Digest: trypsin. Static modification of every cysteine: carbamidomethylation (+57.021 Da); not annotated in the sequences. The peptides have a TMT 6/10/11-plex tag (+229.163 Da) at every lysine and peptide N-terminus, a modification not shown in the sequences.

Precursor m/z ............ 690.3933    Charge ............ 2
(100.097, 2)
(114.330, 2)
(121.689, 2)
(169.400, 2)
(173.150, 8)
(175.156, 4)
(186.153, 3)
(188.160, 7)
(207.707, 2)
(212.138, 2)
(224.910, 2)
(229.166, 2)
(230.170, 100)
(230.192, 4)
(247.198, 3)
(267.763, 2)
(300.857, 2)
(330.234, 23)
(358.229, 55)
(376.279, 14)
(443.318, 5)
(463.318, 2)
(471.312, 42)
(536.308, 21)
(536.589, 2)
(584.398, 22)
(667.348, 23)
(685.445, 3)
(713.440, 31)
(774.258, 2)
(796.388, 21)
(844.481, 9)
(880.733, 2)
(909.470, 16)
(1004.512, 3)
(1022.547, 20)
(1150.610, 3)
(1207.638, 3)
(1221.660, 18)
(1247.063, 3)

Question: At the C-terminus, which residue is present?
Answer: Lysine, i.e. K.

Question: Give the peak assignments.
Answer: 230.170 -> intact tag, 330.234 -> a1, 358.229 -> b1, 376.279 -> y1, 443.318 -> a2, 471.312 -> b2, 536.308 -> y2, 584.398 -> b3, 667.348 -> y3, 685.445 -> a4, 713.440 -> b4, 796.388 -> y4, 844.481 -> b5, 909.470 -> y5, 1004.512 -> b6, 1022.547 -> y6

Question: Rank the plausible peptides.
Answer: QLLEMCK (prob. 99%)

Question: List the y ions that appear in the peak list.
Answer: y1, y2, y3, y4, y5 and y6.

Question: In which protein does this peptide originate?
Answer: Tyrosine-protein kinase BTK (BTK, Q06187), residues 497 to 503.

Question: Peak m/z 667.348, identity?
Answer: It is y3 at m/z 667.348: the last 3 residues (MCK), charge 1+.